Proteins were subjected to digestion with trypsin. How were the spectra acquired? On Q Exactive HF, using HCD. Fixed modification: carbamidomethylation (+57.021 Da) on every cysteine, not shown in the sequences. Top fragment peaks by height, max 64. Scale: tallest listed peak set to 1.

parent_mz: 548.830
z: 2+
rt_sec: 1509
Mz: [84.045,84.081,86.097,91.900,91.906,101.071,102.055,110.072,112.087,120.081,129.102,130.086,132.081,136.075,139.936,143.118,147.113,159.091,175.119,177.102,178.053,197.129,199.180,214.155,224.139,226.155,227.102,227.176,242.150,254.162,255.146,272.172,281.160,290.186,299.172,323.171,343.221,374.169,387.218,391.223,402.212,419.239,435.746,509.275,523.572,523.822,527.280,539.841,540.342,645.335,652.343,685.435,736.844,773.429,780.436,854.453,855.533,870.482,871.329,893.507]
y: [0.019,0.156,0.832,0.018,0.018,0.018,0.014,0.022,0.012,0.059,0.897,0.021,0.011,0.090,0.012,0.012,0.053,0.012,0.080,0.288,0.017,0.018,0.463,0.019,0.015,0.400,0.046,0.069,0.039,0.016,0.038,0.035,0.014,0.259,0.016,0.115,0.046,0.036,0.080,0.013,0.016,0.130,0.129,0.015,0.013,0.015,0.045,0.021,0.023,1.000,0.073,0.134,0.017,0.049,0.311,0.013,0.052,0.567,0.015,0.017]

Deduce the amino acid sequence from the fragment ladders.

The precursor sits at m/z 548.830 with charge 2+, so the neutral mass is 1095.645 Da.

Starting from water plus a proton (19.018), the y series reads from the C-terminus:
y1 175.119: +156.101 = R
y2 272.172: +97.053 = P
y3 419.239: +147.067 = F
y5 645.335: +226.096 = a gap (could be E + P, in either order)
y6 773.429: +128.094 = K
y7 870.482: +97.053 = P
Taking the last y ion from MH+ leaves 226.17 = a mass that would fit L/I + L/I

The steps fix (226.17 Da)PK(226.096 Da)FPR, where a mass stands for residues that they leave open.

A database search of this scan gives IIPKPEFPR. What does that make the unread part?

II accounts for the 226.17 gap (calc. 226.168).
PE accounts for the 226.096 gap (calc. 226.095).
The peptide's calculated mass is 1095.644 Da.

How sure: 99%
Peak labels:
mz,ion
84.045,imm(E-H2O)
84.081,imm(K-NH3)
86.097,imm(L/I)
102.055,imm(E)
112.087,imm(R-NH3)
120.081,imm(F)
175.119,y1
199.180,a2
226.155,PK internal
227.102,PE internal
227.176,b2
254.162,y2-H2O
255.146,y2-NH3
272.172,y2
323.171,y5²⁺
374.169,PEF internal
387.218,y6²⁺
402.212,y3-NH3
419.239,y3
435.746,y7²⁺
645.335,y5
773.429,y6
870.482,y7